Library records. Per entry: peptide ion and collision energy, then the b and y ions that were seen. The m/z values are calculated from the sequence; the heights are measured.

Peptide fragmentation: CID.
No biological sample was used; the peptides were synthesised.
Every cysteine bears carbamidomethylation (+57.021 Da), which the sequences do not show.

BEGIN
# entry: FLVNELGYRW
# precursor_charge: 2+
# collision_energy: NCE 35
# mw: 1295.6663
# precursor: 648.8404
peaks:
1. (205.097,66) [y1]
2. (261.160,378) [b2]
3. (347.687,1) [y5++]
4. (360.228,113) [b3]
5. (361.198,358) [y2]
6. (412.208,5) [y6++]
7. (469.230,10) [y7++]
8. (474.271,59) [b4]
9. (524.262,298) [y3]
10. (575.306,55) [y9++]
11. (581.283,999) [y4]
12. (603.314,209) [b5]
13. (694.367,791) [y5]
14. (716.398,249) [b6]
15. (773.419,70) [b7]
16. (823.410,244) [y6]
17. (936.483,113) [b8]
18. (937.453,822) [y7]
19. (1036.521,787) [y8]
20. (1092.584,414) [b9]
21. (1149.605,26) [y9]
END

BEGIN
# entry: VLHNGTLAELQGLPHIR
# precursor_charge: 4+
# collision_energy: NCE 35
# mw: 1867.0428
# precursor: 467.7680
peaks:
1. (142.425,1) [y3+++]
2. (144.605,1) [y2++]
3. (175.119,10) [y1]
4. (212.471,1) [y5+++]
5. (213.135,15) [y3++]
6. (213.160,15) [b2]
7. (231.478,1) [y6+++]
8. (261.145,2) [b5++]
9. (261.661,112) [y4++]
10. (274.164,13) [y7+++]
11. (288.203,18) [y2]
12. (311.669,150) [b6++]
13. (311.859,150) [y8+++]
14. (318.203,34) [y5++]
15. (346.714,282) [y6++]
16. (350.219,44) [b3]
17. (368.211,144) [b7++]
18. (378.552,402) [y10+++]
19. (403.730,166) [b8++]
20. (410.743,318) [y7++]
21. (416.247,238) [y11+++]
22. (425.262,20) [y3]
23. (449.930,134) [y12+++]
24. (464.262,1) [b4]
25. (467.285,1) [y8++]
26. (468.251,1) [b9++]
27. (521.283,11) [b5]
28. (522.315,378) [y4]
29. (524.793,107) [b10++]
30. (527.623,3) [b15+++]
31. (531.806,850) [y9++]
32. (552.637,74) [y15+++]
33. (565.318,3) [b16+++]
34. (567.325,999) [y10++]
35. (588.822,72) [b11++]
36. (590.332,44) [y16+++]
37. (617.333,70) [b12++]
38. (622.331,159) [b6]
39. (623.867,201) [y11++]
40. (635.399,11) [y5]
41. (673.875,20) [b13++]
42. (674.391,20) [y12++]
43. (692.420,162) [y6]
44. (702.902,3) [y13++]
45. (722.401,3) [b14++]
46. (735.415,150) [b7]
47. (806.452,52) [b8]
48. (820.479,12) [y7]
49. (847.473,2) [b16++]
50. (933.563,2) [y8]
51. (935.495,34) [b9]
52. (1048.579,2) [b10]
53. (1233.659,1) [b12]
END

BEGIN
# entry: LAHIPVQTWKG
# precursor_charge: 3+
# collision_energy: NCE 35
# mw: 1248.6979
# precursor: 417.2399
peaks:
1. (161.597,2) [b3++]
2. (185.128,48) [b2]
3. (204.134,37) [y2]
4. (218.139,3) [b4++]
5. (246.134,64) [y4++]
6. (266.666,78) [b5++]
7. (310.164,157) [y5++]
8. (316.200,514) [b6++]
9. (322.187,86) [b3]
10. (359.698,26) [y6++]
11. (380.229,999) [b7++]
12. (390.214,338) [y3]
13. (408.224,493) [y7++]
14. (430.753,146) [b8++]
15. (435.271,103) [b4]
16. (464.766,29) [y8++]
17. (491.261,958) [y4]
18. (532.324,130) [b5]
19. (533.296,62) [y9++]
20. (568.814,44) [y10++]
21. (587.840,34) [b10++]
22. (619.320,251) [y5]
23. (631.393,248) [b6]
24. (718.388,12) [y6]
25. (759.451,41) [b7]
26. (815.441,3) [y7]
27. (860.499,4) [b8]
28. (1046.578,4) [b9]
END

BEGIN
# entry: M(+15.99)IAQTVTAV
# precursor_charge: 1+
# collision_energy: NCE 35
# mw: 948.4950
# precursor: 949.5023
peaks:
1. (290.171,2) [y3]
2. (332.164,54) [b3]
3. (389.239,9) [y4]
4. (460.222,132) [b4]
5. (490.287,10) [y5]
6. (561.270,119) [b5]
7. (618.346,71) [y6]
8. (660.339,600) [b6]
9. (689.383,142) [y7]
10. (761.386,318) [b7]
11. (802.467,13) [y8]
12. (832.423,999) [b8]
END

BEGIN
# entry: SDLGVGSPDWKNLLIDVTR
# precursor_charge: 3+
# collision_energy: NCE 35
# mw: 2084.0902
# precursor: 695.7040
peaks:
1. (203.066,3) [b2]
2. (276.167,17) [y2]
3. (302.177,13) [y5++]
4. (316.150,40) [b3]
5. (358.719,32) [y6++]
6. (373.172,72) [b4]
7. (375.235,67) [y3]
8. (415.261,10) [y7++]
9. (472.240,335) [b5]
10. (472.282,335) [y8++]
11. (490.262,364) [y4]
12. (529.262,53) [b6]
13. (536.330,30) [y9++]
14. (571.777,22) [b11++]
15. (603.346,999) [y5]
16. (616.294,109) [b7]
17. (628.799,360) [b12++]
18. (629.369,105) [y10++]
19. (685.341,591) [b13++]
20. (686.883,118) [y11++]
21. (713.346,11) [b8]
22. (716.430,705) [y6]
23. (735.409,332) [y12++]
24. (741.883,860) [b14++]
25. (778.925,253) [y13++]
26. (828.373,45) [b9]
27. (829.514,50) [y7]
28. (855.938,102) [b16++]
29. (856.970,322) [y15++]
30. (885.481,775) [y16++]
31. (942.023,178) [y17++]
32. (943.557,83) [y8]
33. (955.997,33) [b18++]
34. (999.536,6) [y18++]
35. (1014.453,29) [b10]
36. (1071.652,5) [y9]
37. (1142.548,18) [b11]
38. (1256.591,9) [b12]
39. (1257.731,10) [y10]
40. (1369.675,16) [b13]
41. (1469.811,2) [y12]
42. (1482.759,5) [b14]
43. (1595.843,1) [b15]
44. (1613.865,1) [y14]
END

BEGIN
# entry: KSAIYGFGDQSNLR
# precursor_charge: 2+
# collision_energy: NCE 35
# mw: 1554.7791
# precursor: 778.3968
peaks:
1. (216.134,1) [b2]
2. (287.171,14) [b3]
3. (288.203,16) [y2]
4. (384.208,4) [b7++]
5. (395.196,3) [y7++]
6. (400.255,91) [b4]
7. (402.246,22) [y3]
8. (468.730,8) [y8++]
9. (470.232,4) [b9++]
10. (489.278,67) [y4]
11. (497.241,10) [y9++]
12. (534.261,5) [b10++]
13. (563.319,142) [b5]
14. (578.773,49) [y10++]
15. (617.337,627) [y5]
16. (620.340,64) [b6]
17. (634.799,4) [b12++]
18. (635.315,15) [y11++]
19. (670.833,11) [y12++]
20. (691.341,16) [b13++]
21. (714.349,73) [y13++]
22. (732.363,87) [y6]
23. (767.409,116) [b7]
24. (789.385,364) [y7]
25. (824.430,33) [b8]
26. (936.453,264) [y8]
27. (939.457,402) [b9]
28. (993.475,999) [y9]
29. (1067.516,27) [b10]
30. (1154.548,14) [b11]
31. (1156.538,881) [y10]
32. (1268.591,22) [b12]
33. (1269.622,135) [y11]
34. (1340.659,130) [y12]
35. (1381.675,41) [b13]
36. (1427.691,201) [y13]
END

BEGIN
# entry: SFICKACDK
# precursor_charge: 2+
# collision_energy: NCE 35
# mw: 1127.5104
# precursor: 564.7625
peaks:
1. (235.108,302) [b2]
2. (262.140,59) [y2]
3. (311.155,6) [y5++]
4. (348.192,124) [b3]
5. (354.181,1) [b6++]
6. (391.170,128) [y6++]
7. (422.170,126) [y3]
8. (447.712,999) [y7++]
9. (491.710,39) [b8++]
10. (493.208,357) [y4]
11. (508.222,59) [b4]
12. (521.246,181) [y8++]
13. (621.302,322) [y5]
14. (636.317,39) [b5]
15. (707.354,155) [b6]
16. (781.333,972) [y6]
17. (867.385,67) [b7]
18. (894.417,568) [y7]
19. (982.412,254) [b8]
20. (1041.486,8) [y8]
END

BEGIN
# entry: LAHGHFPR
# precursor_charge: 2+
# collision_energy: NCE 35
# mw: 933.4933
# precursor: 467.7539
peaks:
1. (175.119,10) [y1]
2. (185.128,6) [b2]
3. (272.172,52) [y2]
4. (278.653,9) [y4++]
5. (307.164,21) [y5++]
6. (322.187,85) [b3]
7. (332.172,3) [b6++]
8. (375.693,999) [y6++]
9. (379.209,28) [b4]
10. (380.698,9) [b7++]
11. (411.212,146) [y7++]
12. (419.240,75) [y3]
13. (516.268,35) [b5]
14. (556.299,110) [y4]
15. (613.320,270) [y5]
16. (663.336,48) [b6]
17. (750.379,42) [y6]
18. (760.389,5) [b7]
19. (821.417,4) [y7]
END

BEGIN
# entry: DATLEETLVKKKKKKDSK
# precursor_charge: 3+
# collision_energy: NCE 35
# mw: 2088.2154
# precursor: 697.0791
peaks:
1. (234.145,83) [y2]
2. (239.137,6) [y4++]
3. (288.119,63) [b3]
4. (303.184,4) [y5++]
5. (349.172,27) [y3]
6. (367.232,2) [y6++]
7. (401.203,15) [b4]
8. (431.279,11) [y7++]
9. (477.267,29) [y4]
10. (495.327,32) [y8++]
11. (530.246,24) [b5]
12. (559.374,38) [y9++]
13. (605.362,50) [y5]
14. (608.909,34) [y10++]
15. (614.843,19) [b11++]
16. (665.451,307) [y11++]
17. (678.890,128) [b12++]
18. (715.974,72) [y12++]
19. (733.457,61) [y6]
20. (742.938,33) [b13++]
21. (760.336,17) [b7]
22. (780.496,295) [y13++]
23. (806.985,35) [b14++]
24. (845.017,744) [y14++]
25. (861.552,64) [y7]
26. (871.033,128) [b15++]
27. (873.420,25) [b8]
28. (901.559,617) [y15++]
29. (928.546,999) [b16++]
30. (952.083,423) [y16++]
31. (972.062,95) [b17++]
32. (972.488,99) [b9]
33. (987.602,7) [y17++]
34. (989.647,27) [y8]
35. (1100.583,8) [b10]
36. (1117.742,13) [y9]
37. (1216.810,2) [y10]
38. (1228.678,25) [b11]
39. (1329.894,1) [y11]
40. (1356.773,2) [b12]
41. (1430.942,1) [y12]
42. (1484.868,3) [b13]
43. (1612.963,1) [b14]
END

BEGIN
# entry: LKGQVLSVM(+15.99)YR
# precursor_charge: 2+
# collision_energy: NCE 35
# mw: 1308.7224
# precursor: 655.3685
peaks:
1. (242.186,102) [b2]
2. (299.208,20) [b3]
3. (320.213,4) [b6++]
4. (336.163,2) [y5++]
5. (338.182,28) [y2]
6. (392.705,8) [y6++]
7. (413.263,44) [b8++]
8. (427.266,33) [b4]
9. (442.239,17) [y7++]
10. (485.218,100) [y3]
11. (506.268,6) [y8++]
12. (526.335,188) [b5]
13. (568.313,14) [b10++]
14. (584.286,119) [y4]
15. (598.826,354) [y10++]
16. (639.419,232) [b6]
17. (671.318,378) [y5]
18. (726.451,65) [b7]
19. (784.402,658) [y6]
20. (825.519,65) [b8]
21. (883.471,342) [y7]
22. (972.555,23) [b9]
23. (1011.529,90) [y8]
24. (1068.551,999) [y9]
25. (1135.618,21) [b10]
26. (1196.646,3) [y10]
END

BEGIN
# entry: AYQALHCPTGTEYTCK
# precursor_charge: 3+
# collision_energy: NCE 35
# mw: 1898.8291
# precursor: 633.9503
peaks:
1. (204.599,1) [y3++]
2. (235.108,251) [b2]
3. (286.131,3) [y4++]
4. (307.143,30) [y2]
5. (350.652,11) [y5++]
6. (363.166,205) [b3]
7. (401.176,79) [y6++]
8. (408.191,112) [y3]
9. (422.692,27) [b7++]
10. (429.687,58) [y7++]
11. (434.203,150) [b4]
12. (471.219,28) [b8++]
13. (521.742,320) [b9++]
14. (528.737,130) [y9++]
15. (547.287,177) [b5]
16. (550.253,698) [b10++]
17. (571.254,505) [y4]
18. (600.777,225) [b11++]
19. (608.752,203) [y10++]
20. (665.298,212) [b12++]
21. (677.282,320) [y11++]
22. (684.346,170) [b6]
23. (700.297,250) [y5]
24. (733.824,205) [y12++]
25. (746.830,85) [b13++]
26. (769.342,645) [y13++]
27. (797.354,29) [b14++]
28. (801.345,176) [y6]
29. (833.372,999) [y14++]
30. (844.377,95) [b7]
31. (858.366,352) [y7]
32. (877.369,84) [b15++]
33. (914.903,11) [y15++]
34. (941.430,34) [b8]
35. (959.414,83) [y8]
36. (1042.477,69) [b9]
37. (1056.467,28) [y9]
38. (1099.499,47) [b10]
39. (1200.547,8) [b11]
40. (1216.497,11) [y10]
41. (1329.589,4) [b12]
END